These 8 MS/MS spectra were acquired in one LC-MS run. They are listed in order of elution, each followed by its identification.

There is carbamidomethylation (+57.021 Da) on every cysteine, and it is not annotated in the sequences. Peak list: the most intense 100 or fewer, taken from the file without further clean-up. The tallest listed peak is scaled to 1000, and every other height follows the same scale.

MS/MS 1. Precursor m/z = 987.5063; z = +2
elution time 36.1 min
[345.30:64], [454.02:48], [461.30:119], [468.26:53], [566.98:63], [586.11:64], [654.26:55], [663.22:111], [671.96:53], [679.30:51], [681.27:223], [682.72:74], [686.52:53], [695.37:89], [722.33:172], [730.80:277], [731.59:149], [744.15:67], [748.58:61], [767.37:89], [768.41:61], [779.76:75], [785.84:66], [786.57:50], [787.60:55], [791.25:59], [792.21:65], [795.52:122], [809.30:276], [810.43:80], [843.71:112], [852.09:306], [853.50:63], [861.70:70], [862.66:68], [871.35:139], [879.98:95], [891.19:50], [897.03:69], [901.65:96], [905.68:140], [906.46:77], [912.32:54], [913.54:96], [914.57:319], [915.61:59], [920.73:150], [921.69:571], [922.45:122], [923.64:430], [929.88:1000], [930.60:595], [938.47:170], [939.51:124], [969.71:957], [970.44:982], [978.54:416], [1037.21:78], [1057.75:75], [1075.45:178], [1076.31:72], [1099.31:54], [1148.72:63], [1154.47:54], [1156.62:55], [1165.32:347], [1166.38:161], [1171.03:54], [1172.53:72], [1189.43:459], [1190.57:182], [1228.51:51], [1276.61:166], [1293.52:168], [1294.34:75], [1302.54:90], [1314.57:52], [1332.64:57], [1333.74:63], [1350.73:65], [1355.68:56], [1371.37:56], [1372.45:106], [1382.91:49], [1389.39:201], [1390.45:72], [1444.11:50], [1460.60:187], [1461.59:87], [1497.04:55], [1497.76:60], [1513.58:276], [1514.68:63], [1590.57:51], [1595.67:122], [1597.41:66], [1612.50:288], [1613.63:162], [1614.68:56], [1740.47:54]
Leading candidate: DGVIEASINHEKGYVQSK, probability 0.99
Bond coverage: 14 of 17 | Protein: 26S proteasome non-ATPase regulatory subunit 3 (PSMD3, O43242) | Residues the ladder does not order: G13-Y14, V15-S17
Assigned peaks: y17++ = 929.88, y10 = 1189.43, parent-H2O++ = 978.54, b11 = 1165.32, b17++ = 914.57, y15++ = 852.09, y13++ = 730.80, b14 = 1513.58, y7 = 809.30, y6 = 681.27, y13 = 1460.60, y10 iso1 = 1190.57, y9 = 1075.45, y8 = 938.47, b12 = 1293.52, b11 iso1 = 1166.38, y8 iso1 = 939.51, b15-NH3 = 1595.67, y14++ = 795.52, y6-H2O = 663.22, y12-NH3 = 1372.45, y16++ = 901.65, y11 = 1302.54, y12++ = 695.37, b8-H2O = 767.37, y13 iso1 = 1461.59, y7 iso1 = 810.43, b12 iso1 = 1294.34, y9 iso1 = 1076.31, y10-NH3 = 1172.53, y7-NH3 = 792.21, b14 iso1 = 1514.68, y7-H2O = 791.25, b13-H2O = 1332.64, b7-H2O = 654.26

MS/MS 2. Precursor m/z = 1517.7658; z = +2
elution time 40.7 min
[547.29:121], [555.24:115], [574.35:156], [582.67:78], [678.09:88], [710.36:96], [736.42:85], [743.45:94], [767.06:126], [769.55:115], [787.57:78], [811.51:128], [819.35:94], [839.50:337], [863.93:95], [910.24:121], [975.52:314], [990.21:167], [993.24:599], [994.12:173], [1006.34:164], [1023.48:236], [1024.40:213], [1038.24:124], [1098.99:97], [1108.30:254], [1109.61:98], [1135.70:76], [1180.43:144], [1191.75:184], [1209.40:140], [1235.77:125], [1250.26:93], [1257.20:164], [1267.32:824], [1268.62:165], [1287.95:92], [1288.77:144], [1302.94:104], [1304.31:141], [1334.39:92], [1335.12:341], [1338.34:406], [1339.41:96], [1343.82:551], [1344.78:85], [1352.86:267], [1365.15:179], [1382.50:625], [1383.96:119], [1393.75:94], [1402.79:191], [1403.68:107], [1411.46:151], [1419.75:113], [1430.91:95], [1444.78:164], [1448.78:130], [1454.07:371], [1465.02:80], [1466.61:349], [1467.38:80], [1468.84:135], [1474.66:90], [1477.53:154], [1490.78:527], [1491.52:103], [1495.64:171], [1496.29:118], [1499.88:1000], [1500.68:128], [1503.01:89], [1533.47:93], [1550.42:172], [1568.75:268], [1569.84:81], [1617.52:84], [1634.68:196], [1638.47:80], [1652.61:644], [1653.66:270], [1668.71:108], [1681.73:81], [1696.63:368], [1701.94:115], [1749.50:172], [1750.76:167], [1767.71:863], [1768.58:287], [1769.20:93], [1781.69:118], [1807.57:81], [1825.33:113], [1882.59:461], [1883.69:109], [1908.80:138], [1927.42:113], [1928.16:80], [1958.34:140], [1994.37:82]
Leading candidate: VLQQKLEAIEDDSVKETDSSSASAATPSK, probability 0.99
Bond coverage: 15 of 28 | Protein: Ubiquitin carboxyl-terminal hydrolase 14 (USP14, P54578) | Residues the ladder does not order: V1-L2, Q3-L6, S13-V14, S21-S23, A24-K29
Assigned peaks: y18 = 1767.71, b11 = 1267.32, y17 = 1652.61, b12 = 1382.50, y11 = 993.24, y19 = 1882.59, y14 = 1338.34, b15 = 1696.63, y15 = 1466.61, b7 = 839.50, y18 iso1 = 1768.58, y17 iso1 = 1653.66, b14 = 1568.75, y12 = 1108.30, b9 = 1023.48, y11 iso1 = 994.12, b9-NH3 or y20++ = 1006.34, y6 = 574.35, y27++ = 1411.46, y13 = 1209.40, b17-H2O = 1908.80, b8 = 910.24, y19 iso1 = 1883.69, b6 = 710.36, y14 iso1 = 1339.41, y9 = 819.35, b14 iso1 = 1569.84, b10-NH3 = 1135.70

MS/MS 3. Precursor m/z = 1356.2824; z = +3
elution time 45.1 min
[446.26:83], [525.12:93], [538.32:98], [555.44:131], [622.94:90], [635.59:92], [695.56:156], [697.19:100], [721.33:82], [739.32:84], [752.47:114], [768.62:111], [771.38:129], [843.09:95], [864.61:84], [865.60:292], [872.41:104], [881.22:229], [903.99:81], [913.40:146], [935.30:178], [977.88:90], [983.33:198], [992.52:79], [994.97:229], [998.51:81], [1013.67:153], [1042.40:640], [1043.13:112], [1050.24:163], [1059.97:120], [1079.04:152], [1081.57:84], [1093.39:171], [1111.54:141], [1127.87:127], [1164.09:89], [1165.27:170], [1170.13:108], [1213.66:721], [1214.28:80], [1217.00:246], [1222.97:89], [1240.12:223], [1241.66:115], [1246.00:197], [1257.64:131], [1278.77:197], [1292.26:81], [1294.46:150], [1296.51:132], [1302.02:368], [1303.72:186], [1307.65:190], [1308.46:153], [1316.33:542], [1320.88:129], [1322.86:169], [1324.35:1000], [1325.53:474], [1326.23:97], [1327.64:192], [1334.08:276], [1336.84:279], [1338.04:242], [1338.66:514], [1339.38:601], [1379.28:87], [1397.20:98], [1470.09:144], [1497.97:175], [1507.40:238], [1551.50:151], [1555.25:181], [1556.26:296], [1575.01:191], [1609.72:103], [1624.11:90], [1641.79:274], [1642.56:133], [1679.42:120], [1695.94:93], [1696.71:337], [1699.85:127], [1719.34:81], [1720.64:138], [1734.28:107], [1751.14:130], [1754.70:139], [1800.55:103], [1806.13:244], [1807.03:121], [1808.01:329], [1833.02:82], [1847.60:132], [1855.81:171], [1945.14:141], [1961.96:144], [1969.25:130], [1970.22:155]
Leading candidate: SEDSKKPADDQDPIDALSGDLDSCPSTTETSQNTAKDK, probability 0.90
Bond coverage: 16 of 37 | Protein: Calpastatin (CAST, P20810) | Residues the ladder does not order: S1-D3, P7-A8, Q11-D12, I14-D15, A16-L17, S18-D20, S23-C24, P25-E29, S31-K38
Assigned peaks: y23++ = 1213.66, b12 = 1316.33, y32++ = 1696.71, y34+++ = 1217.00, y14 = 1507.40, y35+++ = 1246.00, y25++ = 1327.64, y29++ = 1555.25, y17++ = 935.30, y28++ = 1497.97, b17++ = 913.40, y16 = 1754.70, b20++ = 1043.13, b8 = 843.09, y8++ = 446.26, y9 = 992.52

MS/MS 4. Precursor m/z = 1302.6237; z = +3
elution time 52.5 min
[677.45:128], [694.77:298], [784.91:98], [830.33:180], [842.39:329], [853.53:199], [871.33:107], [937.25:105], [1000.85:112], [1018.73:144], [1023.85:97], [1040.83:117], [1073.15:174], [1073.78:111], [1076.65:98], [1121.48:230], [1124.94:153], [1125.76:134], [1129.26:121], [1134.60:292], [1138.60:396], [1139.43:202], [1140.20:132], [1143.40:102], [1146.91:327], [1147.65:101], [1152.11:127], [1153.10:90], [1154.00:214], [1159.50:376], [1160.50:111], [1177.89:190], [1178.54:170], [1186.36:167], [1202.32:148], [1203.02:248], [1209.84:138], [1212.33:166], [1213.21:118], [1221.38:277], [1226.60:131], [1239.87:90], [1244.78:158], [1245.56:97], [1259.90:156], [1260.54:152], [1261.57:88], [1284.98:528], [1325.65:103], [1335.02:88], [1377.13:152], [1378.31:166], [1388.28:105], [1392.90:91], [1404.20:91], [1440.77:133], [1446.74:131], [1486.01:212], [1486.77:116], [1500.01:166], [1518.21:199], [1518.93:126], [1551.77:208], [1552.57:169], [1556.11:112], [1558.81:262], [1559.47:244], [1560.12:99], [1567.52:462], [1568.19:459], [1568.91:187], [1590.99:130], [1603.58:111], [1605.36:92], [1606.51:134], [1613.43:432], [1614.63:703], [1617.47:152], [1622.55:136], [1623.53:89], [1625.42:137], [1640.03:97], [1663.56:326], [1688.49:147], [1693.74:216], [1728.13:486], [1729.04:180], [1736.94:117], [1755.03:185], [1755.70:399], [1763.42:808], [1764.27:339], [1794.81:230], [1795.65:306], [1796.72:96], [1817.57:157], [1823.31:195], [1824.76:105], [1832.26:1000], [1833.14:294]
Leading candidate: ATEEPEDVRSEAALDQEQITAAYSVEHNQLEAHPK, probability 0.99
Bond coverage: 12 of 34 | Protein: Protein PRRC2C (PRRC2C, Q9Y520) | Residues the ladder does not order: A1-E4, P5-E6, V8-E17, Q18-A22, S24-E26, N28-L30, P34-K35
Assigned peaks: b33++ = 1832.26, b32++ = 1763.42, b31++ = 1728.13, y28++ = 1568.19, y31+++ = 1159.50, b30++ = 1663.56, b27++ = 1486.01, y13 = 1551.77, b8-H2O = 853.53, y13 iso1 = 1552.57, b23++ = 1259.90, y18++ = 1018.73, y29++ = 1625.42, b11-NH3 = 1226.60, y6-NH3 = 677.45, y9 = 1073.78

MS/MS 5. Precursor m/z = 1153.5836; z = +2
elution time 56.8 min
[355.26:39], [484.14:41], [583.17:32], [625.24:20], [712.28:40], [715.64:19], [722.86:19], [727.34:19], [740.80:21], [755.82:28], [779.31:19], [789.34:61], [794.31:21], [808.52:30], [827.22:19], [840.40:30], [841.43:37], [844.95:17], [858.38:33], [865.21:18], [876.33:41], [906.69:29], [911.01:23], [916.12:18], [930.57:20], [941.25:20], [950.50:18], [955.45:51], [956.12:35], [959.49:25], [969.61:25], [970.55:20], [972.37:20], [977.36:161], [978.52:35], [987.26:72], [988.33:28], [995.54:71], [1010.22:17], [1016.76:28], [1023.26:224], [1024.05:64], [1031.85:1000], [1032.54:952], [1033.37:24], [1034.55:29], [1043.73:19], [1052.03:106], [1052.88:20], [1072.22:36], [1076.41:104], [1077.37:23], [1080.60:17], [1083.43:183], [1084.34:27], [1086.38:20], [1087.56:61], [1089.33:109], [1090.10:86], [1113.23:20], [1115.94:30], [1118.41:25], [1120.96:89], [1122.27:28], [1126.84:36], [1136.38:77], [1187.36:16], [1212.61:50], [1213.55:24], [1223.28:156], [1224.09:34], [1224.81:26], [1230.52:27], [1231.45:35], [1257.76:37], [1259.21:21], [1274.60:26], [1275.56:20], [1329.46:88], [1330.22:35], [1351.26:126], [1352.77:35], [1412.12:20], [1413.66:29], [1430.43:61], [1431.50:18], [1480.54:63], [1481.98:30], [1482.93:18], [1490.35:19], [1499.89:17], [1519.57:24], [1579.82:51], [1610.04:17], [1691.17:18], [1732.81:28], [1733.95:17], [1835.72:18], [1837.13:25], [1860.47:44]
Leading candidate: KDPEQEVEKFVTSNTQELGK, probability 0.99
Bond coverage: 12 of 19 | Protein: Serrate RNA effector molecule homolog (SRRT, Q9BXP5) | Residues the ladder does not order: P3-E6, N14-T15, Q16-L18, G19-K20
Assigned peaks: y18++ = 1031.85, y18-H2O++ or y18-NH3++ = 1023.26, b9 = 1083.43, y9 = 977.36, y11 = 1223.28, y12 = 1351.26, y19++ = 1089.33, b18++ = 1052.03, y10 = 1076.41, b11 = 1329.46, y13 = 1480.54, y7 = 789.34, b12 = 1430.43, b8 = 955.45, y14 = 1579.82, y8 = 876.33, y9 iso1 = 978.52, y11 iso1 = 1224.09, b12-NH3 = 1413.66, b15 = 1732.81, b9 iso1 = 1084.34, b10 = 1230.52, y10 iso1 = 1077.37, y13++ = 740.80, b12 iso1 = 1431.50, b15 iso1 = 1733.95

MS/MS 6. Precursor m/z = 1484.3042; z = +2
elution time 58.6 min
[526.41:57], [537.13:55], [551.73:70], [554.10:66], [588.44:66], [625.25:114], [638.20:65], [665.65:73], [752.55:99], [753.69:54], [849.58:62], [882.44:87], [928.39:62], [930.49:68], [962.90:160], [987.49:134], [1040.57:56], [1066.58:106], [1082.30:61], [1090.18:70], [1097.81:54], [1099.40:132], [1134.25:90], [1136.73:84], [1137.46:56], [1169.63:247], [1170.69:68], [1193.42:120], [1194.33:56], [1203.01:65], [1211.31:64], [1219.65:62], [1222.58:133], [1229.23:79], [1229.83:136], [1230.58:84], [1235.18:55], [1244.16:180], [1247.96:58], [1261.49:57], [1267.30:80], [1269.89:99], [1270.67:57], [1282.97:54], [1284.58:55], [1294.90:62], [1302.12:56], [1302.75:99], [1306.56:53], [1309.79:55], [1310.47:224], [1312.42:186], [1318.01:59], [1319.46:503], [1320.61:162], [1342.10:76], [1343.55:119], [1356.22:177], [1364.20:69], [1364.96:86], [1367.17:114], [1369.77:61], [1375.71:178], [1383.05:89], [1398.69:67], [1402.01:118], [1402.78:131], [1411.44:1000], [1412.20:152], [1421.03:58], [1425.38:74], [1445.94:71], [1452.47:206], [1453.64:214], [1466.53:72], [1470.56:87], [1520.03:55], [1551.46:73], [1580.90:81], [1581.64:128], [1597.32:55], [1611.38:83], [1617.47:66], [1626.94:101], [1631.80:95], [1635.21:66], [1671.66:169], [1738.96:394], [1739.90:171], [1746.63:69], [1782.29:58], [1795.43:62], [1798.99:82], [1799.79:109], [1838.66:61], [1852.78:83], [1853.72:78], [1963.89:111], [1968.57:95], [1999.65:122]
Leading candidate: KQAQILASEAEKAEQINQAAGEASAVLAK, probability 0.99
Bond coverage: 10 of 28 | Protein: Stomatin-like protein 2, mitochondrial (STOML2, Q9UJZ1) | Residues the ladder does not order: K1-Q2, A3-A10, K12-E14, Q15-I16, A19-A23, S24-V26, A28-K29
Assigned peaks: b28++ or y28-H2O++ = 1411.44, b26++ = 1319.46, b16 = 1738.96, b11 = 1169.63, b27++ = 1375.71, y27++ = 1356.22, b16 iso1 = 1739.90, y13 = 1229.83, y11 = 987.49, b18-NH3 = 1963.89, b25++ or a12 = 1269.89, y15 = 1470.56, b17 = 1852.78, y18 = 1798.99, b17 iso1 = 1853.72, b11 iso1 = 1170.69, y6 = 588.44, b10 = 1040.57

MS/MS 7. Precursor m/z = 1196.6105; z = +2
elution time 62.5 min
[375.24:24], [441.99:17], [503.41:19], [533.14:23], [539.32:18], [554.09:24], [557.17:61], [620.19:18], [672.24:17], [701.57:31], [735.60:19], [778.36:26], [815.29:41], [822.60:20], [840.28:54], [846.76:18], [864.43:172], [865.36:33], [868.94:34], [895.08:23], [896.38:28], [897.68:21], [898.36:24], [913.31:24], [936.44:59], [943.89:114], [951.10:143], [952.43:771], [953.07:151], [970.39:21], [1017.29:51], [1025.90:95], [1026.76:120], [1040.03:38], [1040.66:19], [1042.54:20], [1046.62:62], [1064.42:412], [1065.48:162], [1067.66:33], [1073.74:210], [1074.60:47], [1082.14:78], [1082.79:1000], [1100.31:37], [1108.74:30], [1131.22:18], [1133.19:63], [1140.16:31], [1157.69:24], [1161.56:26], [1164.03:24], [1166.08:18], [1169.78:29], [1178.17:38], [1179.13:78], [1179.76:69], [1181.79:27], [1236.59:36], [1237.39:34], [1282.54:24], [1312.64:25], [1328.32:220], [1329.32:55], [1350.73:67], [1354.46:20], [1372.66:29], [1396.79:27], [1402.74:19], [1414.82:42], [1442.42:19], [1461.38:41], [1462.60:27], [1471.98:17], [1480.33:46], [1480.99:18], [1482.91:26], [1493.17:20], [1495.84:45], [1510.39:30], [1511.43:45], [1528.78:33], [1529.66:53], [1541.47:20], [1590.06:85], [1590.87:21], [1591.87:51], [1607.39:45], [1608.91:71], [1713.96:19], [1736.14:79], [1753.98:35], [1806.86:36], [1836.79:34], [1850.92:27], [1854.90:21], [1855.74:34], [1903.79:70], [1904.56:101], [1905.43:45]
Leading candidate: IDIFPAKQENGDLSPFSGTSLR, probability 0.90
Bond coverage: 13 of 21 | Protein: Isoform 2 of 1-phosphatidylinositol 4,5-bisphosphate phosphodiesterase gamma-1 (PLCG1, P19174-2) | Residues the ladder does not order: I1-D2, A6-Q8, G11-D12, P15-F16, G18-T19, S20-R22
Assigned peaks: y20++ = 1082.79, y18++ = 952.43, y10 = 1064.42, b12 = 1328.32, y20-H2O++ = 1073.74, y8 = 864.43, y10 iso1 = 1065.48, y9 = 951.10, y18-H2O++ or y18-NH3++ = 943.89, y19++ = 1025.90, y18 = 1903.79, y13 = 1350.73, b12 iso1 = 1329.32, y17 = 1806.86, y12 = 1236.59, y12 iso1 = 1237.39, y8 iso1 = 865.36, b14 = 1528.78, b8-NH3 = 896.38, y11-H2O = 1161.56, b8 = 913.31, y3 = 375.24, y5 = 533.14, b9 = 1042.54, y6 = 620.19

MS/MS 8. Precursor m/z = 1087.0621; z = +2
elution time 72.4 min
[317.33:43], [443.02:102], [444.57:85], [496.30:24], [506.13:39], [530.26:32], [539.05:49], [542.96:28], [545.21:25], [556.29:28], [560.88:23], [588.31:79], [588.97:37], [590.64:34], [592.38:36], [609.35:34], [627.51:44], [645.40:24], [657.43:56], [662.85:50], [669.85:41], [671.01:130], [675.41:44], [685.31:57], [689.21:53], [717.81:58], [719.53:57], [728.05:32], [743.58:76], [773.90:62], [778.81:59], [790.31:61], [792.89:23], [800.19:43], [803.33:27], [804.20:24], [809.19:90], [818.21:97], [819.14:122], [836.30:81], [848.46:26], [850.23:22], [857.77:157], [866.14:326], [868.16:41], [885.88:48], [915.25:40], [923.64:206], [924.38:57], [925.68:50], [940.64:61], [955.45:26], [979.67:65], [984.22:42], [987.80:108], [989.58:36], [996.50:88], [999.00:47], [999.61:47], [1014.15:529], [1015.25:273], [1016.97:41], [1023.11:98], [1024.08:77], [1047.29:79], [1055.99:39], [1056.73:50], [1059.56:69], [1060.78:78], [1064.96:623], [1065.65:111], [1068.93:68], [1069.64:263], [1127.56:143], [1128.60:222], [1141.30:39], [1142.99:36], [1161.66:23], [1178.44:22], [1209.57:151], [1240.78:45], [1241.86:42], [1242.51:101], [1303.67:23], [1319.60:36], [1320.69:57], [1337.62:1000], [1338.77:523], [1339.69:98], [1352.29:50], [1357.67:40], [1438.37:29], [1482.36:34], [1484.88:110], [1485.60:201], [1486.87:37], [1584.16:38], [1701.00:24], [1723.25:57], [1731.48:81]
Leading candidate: TPEDFVFPLLPNEELREK, probability 0.90
Bond coverage: 8 of 17 | Protein: E3 ubiquitin-protein ligase ARIH2 (ARIH2, O95376) | Residues the ladder does not order: T1-P2, F5-V6, P8-L9, L10-N12, L15-K18
Assigned peaks: y11 = 1337.62, b17++ or y8 = 1014.15, y11 iso1 = 1338.77, y14++ = 866.14, y15++ = 923.64, y9 = 1127.56, b6-H2O = 671.01, y12 = 1484.88, y16++ = 987.80, b4 = 443.02, b7-H2O = 818.21, y8-H2O = 996.50, b7 = 836.30, y11-NH3 = 1320.69, b6 = 689.21, b8-H2O = 915.25, y11-H2O = 1319.60, y6 = 803.33, y4 = 545.21

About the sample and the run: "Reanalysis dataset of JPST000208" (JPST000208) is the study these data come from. The sample is from Homo sapiens. The protease used was trypsin. The mass spectrometer was LTQ Orbitrap Velos. Expect fragment mass errors of up to 0.5 m/z.